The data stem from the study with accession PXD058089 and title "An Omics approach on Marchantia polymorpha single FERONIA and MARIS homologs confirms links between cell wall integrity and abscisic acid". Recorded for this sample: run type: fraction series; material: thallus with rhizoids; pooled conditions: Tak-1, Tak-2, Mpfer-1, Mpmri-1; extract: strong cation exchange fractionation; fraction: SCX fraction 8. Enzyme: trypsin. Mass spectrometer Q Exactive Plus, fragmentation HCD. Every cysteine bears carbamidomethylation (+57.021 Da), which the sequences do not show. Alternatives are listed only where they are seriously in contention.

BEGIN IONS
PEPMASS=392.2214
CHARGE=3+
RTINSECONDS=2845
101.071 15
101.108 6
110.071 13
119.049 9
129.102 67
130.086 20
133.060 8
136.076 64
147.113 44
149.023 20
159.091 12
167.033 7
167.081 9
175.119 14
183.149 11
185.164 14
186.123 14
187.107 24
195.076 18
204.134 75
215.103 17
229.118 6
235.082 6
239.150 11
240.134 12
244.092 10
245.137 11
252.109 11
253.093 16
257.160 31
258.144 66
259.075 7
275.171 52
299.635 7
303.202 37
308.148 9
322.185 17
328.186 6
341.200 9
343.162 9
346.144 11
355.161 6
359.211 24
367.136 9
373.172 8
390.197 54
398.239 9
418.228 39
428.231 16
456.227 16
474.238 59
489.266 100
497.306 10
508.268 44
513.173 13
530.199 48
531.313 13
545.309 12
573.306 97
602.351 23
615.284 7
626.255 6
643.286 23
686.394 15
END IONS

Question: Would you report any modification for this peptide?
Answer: No, none.

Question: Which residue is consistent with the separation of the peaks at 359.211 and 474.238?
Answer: Measured gap 115.027 versus residue mass 115.027: a match to aspartate (D).

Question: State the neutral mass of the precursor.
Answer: By the relation M = (m/z − 1.00728) × 3, M is 1173.642 Da.

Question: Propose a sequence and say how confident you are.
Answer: KMVDVLVDQK [almost certain]

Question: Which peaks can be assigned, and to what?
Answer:
ion	m/z
y1	147.113
y2	275.171
y3	390.197
y4	489.266
y4^2	245.137
y5	602.351
b3	359.211
b4	474.238
b5	573.306
b6	686.394
y1-H2O	129.102
y1-NH3	130.086
y2-H2O	257.160
y2-NH3	258.144
y3-NH3	373.172
b3-H2O	341.200
b4-H2O	456.227
a1	101.108
a5	545.309
internal VD-CO	187.107
internal VD	215.103
internal DQ	244.092
internal DVL	328.186
internal VDQ	343.162
internal MVD	346.144
immonium Q	101.071
Likely also present: YNHDILDVGK, charge 3, m/z 391.87; its peaks: y2 204.134, y3 303.202, y4 418.228, b4 530.199, y5 531.313, b5 643.286